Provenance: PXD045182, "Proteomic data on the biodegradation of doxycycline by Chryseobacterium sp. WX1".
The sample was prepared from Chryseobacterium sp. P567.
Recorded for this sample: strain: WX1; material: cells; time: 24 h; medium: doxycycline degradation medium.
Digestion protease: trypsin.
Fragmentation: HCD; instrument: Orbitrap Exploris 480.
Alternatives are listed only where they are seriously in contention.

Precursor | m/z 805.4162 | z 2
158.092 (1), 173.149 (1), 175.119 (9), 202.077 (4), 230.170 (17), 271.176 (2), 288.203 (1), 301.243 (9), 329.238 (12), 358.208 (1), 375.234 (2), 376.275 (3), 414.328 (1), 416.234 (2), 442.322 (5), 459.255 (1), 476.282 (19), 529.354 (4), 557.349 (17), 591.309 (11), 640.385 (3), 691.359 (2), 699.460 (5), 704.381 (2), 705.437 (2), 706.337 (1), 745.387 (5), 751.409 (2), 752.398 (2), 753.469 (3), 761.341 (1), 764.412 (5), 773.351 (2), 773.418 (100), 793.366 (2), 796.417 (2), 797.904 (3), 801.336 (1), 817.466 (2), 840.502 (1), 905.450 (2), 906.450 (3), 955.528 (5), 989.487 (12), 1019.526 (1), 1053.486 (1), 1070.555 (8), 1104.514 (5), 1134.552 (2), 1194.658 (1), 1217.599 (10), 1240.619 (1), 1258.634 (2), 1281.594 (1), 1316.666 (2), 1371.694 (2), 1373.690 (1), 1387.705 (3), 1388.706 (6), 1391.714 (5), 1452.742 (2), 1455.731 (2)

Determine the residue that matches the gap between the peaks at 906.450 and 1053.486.
The residue matching the gap of 147.036 is methionine (M) with oxidation, residue mass 147.035.

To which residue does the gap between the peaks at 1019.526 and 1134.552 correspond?
Gap: 115.026 | Match: aspartate (D) | Residue mass: 115.027

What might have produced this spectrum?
{"(tmt)-VLDM(ox)ISDDTSLR": "confident"}

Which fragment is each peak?
- prec-64^2+, 773.418
- y4, 476.282
- tag ion, 230.170
- b3, 557.349
- y9-64, 989.487
- b1, 329.238
- y5, 591.309
- b9-18, 1217.599
- y1, 175.119
- a1, 301.243
- b8-64, 1070.555
- b7-64, 955.528
- y10-64, 1104.514
- b2, 442.322
- a3, 529.354
- b5-64, 753.469
- b4-64, 640.385
- y8, 906.450
- y7, 793.366
- prec-18^2+, 796.417
- y2-17, 271.176
- y3, 375.234
- b4, 704.381
- b8, 1134.552
- b10-64, 1258.634
- b5, 817.466
- y9, 1053.486
- b7, 1019.526
- y3-17, 358.208
- b6-64, 840.502
- y1-17, 158.092
- y11, 1281.594
- a2, 414.328
- y4-17, 459.255
- y2, 288.203
- y6, 706.337

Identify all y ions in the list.
y1, y2, y3, y4, y5, y6, y7, y8, y9 and y11.